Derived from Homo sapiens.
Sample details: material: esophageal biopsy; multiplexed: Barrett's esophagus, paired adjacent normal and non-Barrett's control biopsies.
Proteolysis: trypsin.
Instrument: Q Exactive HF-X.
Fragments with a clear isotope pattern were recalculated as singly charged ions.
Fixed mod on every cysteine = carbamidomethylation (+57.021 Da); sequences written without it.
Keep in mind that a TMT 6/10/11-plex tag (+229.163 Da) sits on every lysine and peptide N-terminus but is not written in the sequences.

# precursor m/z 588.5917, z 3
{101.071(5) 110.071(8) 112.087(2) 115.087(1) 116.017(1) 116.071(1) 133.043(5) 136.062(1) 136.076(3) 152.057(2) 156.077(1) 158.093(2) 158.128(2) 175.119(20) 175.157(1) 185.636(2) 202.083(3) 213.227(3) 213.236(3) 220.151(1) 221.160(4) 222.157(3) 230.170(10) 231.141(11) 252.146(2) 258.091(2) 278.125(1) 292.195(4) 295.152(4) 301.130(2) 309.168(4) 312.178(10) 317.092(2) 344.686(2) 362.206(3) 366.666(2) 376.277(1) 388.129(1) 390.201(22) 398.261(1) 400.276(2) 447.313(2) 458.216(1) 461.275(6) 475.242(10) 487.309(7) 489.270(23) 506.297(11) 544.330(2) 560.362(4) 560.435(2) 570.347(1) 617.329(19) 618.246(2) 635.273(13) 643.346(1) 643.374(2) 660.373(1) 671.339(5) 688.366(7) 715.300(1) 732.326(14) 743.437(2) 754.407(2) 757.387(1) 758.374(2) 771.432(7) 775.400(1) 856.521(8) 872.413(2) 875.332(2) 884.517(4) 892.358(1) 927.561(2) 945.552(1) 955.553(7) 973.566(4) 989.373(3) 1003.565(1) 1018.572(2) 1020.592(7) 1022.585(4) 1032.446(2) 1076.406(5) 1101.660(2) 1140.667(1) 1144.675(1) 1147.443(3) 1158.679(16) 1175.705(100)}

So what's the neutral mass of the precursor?
1762.753 Da, from (m/z − 1.00728) × 3.

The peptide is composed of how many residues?
12 residues in total.

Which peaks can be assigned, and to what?
101.071 -> Imm-Q, 110.071 -> Imm-H, 112.087 -> Imm-R-NH3, 133.043 -> Imm-C(cam), 136.076 -> Imm-Y, 158.093 -> y1-NH3, 175.119 -> y1, 230.170 -> cleaved tag, 258.091 -> internal-CP, 295.152 -> y2-NH3, 301.130 -> internal-YH, 312.178 -> y2, 362.206 -> a1, 366.666 -> y5 2+, 390.201 -> b1, 458.216 -> y3-NH3, 461.275 -> a2, 475.242 -> y3, 489.270 -> b2, 617.329 -> b3, 618.246 -> y4-NH3, 635.273 -> y4, 660.373 -> a4, 671.339 -> b4-NH3, 688.366 -> b4, 715.300 -> y5-NH3, 732.326 -> y5, 757.387 -> b5-H2O, 758.374 -> b5-NH3, 775.400 -> b5, 872.413 -> b6, 875.332 -> y6-NH3, 892.358 -> y6, 989.373 -> y7, 1032.446 -> b7, 1076.406 -> y8, 1147.443 -> y9

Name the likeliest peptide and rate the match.
CVQASN(-17.03)CPCYHR [very likely]

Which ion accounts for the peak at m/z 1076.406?
Ion: y8. m/z: 1076.406. Corresponds to the last 8 residues (SNCPCYHR), charge 1+.

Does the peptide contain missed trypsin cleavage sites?
No site was missed.

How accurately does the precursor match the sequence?
From the calculated m/z, 588.5920, an error of -0.5 ppm follows.